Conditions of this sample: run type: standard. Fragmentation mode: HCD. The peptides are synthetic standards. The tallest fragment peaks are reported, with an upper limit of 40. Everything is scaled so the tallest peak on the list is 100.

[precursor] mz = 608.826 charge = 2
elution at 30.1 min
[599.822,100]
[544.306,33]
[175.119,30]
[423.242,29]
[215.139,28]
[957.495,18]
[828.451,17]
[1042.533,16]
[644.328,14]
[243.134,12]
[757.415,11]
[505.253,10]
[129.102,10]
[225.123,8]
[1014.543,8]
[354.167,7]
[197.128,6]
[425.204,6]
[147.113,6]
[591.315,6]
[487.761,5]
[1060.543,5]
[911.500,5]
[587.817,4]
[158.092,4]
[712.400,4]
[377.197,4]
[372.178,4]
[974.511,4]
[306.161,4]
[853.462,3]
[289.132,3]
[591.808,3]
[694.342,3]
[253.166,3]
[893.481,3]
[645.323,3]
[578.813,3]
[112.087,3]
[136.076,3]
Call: ELEALRQAMR (99%)
Modifications: none | Theoretical neutral mass: 1215.6394 Da | Explained intensity: 87%
Peak identities: 112.087 immonium R-NH3; 158.092 y1-NH3; 175.119 y1; 215.139 a2; 225.123 b2-H2O; 243.134 b2; 289.132 y2-NH3; 306.161 y2; 354.167 b3-H2O; 372.178 b3; 377.197 y3; 423.242 y7++; 425.204 b4-H2O; 487.761 y8++; 505.253 y4; 544.306 y9++; 599.822 p-H2O++; 644.328 y5-NH3; 712.400 b6; 757.415 y6-NH3; 828.451 y7-NH3; 893.481 b8-H2O; 911.500 b8; 957.495 y8-NH3; 974.511 y8; 1014.543 a9; 1042.533 b9